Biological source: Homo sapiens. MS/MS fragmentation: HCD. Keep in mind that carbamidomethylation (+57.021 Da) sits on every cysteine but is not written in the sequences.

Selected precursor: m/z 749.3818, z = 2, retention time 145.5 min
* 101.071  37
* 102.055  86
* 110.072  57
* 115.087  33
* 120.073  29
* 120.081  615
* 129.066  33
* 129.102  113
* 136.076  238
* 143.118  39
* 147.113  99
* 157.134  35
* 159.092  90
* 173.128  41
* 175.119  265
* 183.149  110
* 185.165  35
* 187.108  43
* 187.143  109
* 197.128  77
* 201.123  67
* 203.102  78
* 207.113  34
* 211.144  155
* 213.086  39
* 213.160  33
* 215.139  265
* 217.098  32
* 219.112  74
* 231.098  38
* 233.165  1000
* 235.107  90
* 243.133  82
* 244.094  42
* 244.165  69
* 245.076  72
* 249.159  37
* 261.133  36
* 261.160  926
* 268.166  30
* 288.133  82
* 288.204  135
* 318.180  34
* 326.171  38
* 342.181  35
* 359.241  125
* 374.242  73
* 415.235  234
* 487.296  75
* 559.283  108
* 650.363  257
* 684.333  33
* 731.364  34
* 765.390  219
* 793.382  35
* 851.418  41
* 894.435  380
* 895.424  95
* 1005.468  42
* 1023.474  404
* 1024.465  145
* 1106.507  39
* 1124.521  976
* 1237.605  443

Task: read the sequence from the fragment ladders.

The precursor ion (m/z 749.3818, charge 2+) has a neutral mass of 1496.749 Da.

y series | from C-terminus | start H2O + H+ (19.018):
y1 175.119: +156.101 = R
y2 288.204: +113.085 = L/I
y3 359.241: +71.037 = A
y4 487.296: +128.055 = Q
y5 650.363: +163.067 = Y
y6 765.390: +115.027 = D
y7 894.435: +129.045 = E
y8 1023.474: +129.039 = E
y9 1124.521: +101.047 = T
y10 1237.605: +113.084 = L/I
Last y -> MH+ (whole peptide): 260.15 = a mass that would fit F + L/I

b ladder, starting at 1.007 for a proton, read from the N-terminus:
b2 261.160: +260.153 = a mass that would fit F + L/I
b3 374.242: +113.082 = L/I

Reading, N- to C-terminus: (260.153 Da)LTEEDYQALR (unresolved stretches are given as masses). L is written for L/I.

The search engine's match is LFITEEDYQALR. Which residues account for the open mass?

260.153 = LF (calculated 260.152)
Calculated mass 1496.751 Da; observed 1496.749 Da.

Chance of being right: 99%
Peak annotations: 101.071 [imm Q] | 102.055 [imm E] | 120.081 [imm F] | 136.076 [imm Y] | 175.119 [y1] | 187.143 [internal IT-CO] | 197.128 [internal IT-H2O] | 203.102 [internal TE-CO] | 213.086 [internal TE-H2O] | 215.139 [internal IT] | 231.098 [internal TE] | 233.165 [a2] | 245.076 [internal ED] | 261.160 [b2] | 288.204 [y2] | 359.241 [y3] | 374.242 [b3] | 487.296 [y4] | 650.363 [y5] | 684.333 [y11-NH3++] | 765.390 [y6] | 894.435 [y7] | 1005.468 [y8-H2O] | 1023.474 [y8] | 1106.507 [y9-H2O] | 1124.521 [y9] | 1237.605 [y10]